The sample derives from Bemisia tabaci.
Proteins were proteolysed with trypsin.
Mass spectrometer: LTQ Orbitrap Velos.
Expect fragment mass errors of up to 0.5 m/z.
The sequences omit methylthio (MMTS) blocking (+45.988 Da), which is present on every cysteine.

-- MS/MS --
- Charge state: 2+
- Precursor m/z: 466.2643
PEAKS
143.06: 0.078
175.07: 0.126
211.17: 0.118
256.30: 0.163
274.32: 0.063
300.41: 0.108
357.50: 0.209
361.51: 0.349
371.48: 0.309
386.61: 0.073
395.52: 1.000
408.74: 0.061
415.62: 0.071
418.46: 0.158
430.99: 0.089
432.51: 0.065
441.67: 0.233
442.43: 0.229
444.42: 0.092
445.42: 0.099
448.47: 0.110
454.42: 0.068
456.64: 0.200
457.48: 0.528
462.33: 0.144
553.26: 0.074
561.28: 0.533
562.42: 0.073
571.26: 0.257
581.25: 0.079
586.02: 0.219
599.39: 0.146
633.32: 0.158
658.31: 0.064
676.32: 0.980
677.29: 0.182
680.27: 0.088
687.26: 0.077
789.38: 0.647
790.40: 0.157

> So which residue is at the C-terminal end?
Arginine, i.e. R.

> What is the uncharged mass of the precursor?
(m/z − 1.00728) × 2 = 930.514 Da.

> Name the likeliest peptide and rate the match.
AALDVTSVR
Confidence in the match: very strong

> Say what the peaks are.
- b2, 143.06
- y1, 175.07
- y2, 274.32
- y7^2, 395.52
- y8^2, 430.99
- precursor-18^2, 457.48
- y4, 462.33
- b6-18, 553.26
- y5, 561.28
- y5+i, 562.42
- b6, 571.26
- y6, 676.32
- y6+i, 677.29
- y7, 789.38
- y7+i, 790.40

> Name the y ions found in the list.
y1, y2, y4, y5, y6, y7 and y8.